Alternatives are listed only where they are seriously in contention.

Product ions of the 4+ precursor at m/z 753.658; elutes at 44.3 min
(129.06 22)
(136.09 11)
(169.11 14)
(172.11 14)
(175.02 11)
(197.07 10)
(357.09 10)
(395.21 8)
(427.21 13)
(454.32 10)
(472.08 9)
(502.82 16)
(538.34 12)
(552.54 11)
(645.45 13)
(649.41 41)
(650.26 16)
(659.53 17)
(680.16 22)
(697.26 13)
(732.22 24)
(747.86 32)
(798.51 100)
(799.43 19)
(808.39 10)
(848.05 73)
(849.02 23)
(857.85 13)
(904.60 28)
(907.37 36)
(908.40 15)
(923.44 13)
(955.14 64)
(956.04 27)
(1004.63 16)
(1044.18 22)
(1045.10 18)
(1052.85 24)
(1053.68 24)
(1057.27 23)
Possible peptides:
* FMREQSKPVTIVGLQPEEGSSIPGIRR (probable, 90%)
Formula: C131H219N39O40S; Calculated monoisotopic mass: 3010.6022 Da; Share of listed intensity explained: 57%; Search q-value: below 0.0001; Measured neutral mass: 3010.603 Da; Residues the ladder does not order: F1-K7, V12-Q15, P16-E18, G19-S20, S21-R26
Explained peaks:
(129.06 22) <none>
(136.09 11) <none>
(169.11 14) <none>
(172.11 14) <none>
(175.02 11) <y1>
(197.07 10) <none>
(357.09 10) <none>
(395.21 8) <none>
(427.21 13) <y3-NH3>
(454.32 10) <b7 2+>
(472.08 9) <y9 2+>
(502.82 16) <b8 2+>
(538.34 12) <none>
(552.54 11) <b9 2+>
(645.45 13) <none>
(649.41 41) <y12 2+>
(650.26 16) <none>
(659.53 17) <b11 2+>
(680.16 22) <none>
(697.26 13) <none>
(732.22 24) <none>
(747.86 32) <none>
(798.51 100) <y7>
(799.43 19) <y7 isotope>
(808.39 10) <none>
(848.05 73) <y16 2+>
(849.02 23) <none>
(857.85 13) <b15 2+>
(904.60 28) <y17 2+>
(907.37 36) <b7>
(908.40 15) <b7 isotope>
(923.44 13) <none>
(955.14 64) <y18 2+>
(956.04 27) <none>
(1004.63 16) <y19 2+ or b8>
(1044.18 22) <y20-H2O 2+>
(1045.10 18) <none>
(1052.85 24) <none>
(1053.68 24) <none>
(1057.27 23) <none>

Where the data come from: enzyme=trypsin. The measurements used Orbitrap Fusion as the mass spectrometer and HCD for fragmentation. Fragment masses are of low resolution, good to about 0.5 m/z.